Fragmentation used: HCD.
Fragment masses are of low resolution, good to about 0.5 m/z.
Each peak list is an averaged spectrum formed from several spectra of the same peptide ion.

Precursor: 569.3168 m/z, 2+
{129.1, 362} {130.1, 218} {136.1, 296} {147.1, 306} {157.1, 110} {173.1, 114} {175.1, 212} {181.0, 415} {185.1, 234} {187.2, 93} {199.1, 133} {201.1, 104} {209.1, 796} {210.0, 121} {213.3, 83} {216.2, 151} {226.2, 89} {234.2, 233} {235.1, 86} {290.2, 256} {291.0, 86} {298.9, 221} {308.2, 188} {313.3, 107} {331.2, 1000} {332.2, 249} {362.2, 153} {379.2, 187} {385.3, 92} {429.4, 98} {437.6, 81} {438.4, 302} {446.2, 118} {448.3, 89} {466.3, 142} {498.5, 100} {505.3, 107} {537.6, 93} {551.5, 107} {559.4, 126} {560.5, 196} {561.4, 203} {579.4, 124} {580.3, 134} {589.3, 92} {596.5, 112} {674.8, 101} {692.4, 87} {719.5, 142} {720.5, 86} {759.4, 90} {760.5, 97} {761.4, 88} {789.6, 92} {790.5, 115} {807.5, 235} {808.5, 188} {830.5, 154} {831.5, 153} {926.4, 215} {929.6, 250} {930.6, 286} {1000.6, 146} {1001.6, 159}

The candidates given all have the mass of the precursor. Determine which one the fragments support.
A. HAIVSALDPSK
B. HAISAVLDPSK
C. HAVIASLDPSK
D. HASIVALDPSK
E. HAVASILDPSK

The peptide is HAVASILDPSK (E).

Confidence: very strong, 99%
Peak annotations:
y1-H2O+	129.1
y1+	147.1
a2+	181.0
b2+	209.1
y2-H2O+	216.2
y2+	234.2
b3-H2O+	290.2
b3+	308.2
y3+	331.2
b4+	379.2
y4+	446.2
b5-H2O+	448.3
b5+	466.3
y5+	559.4
prec-H2O++	560.5
b6-H2O+	561.4
b6+	579.4
b7+	692.4
y7+	759.4
b8+	807.5
y8+	830.5
y9+	929.6
y10+	1000.6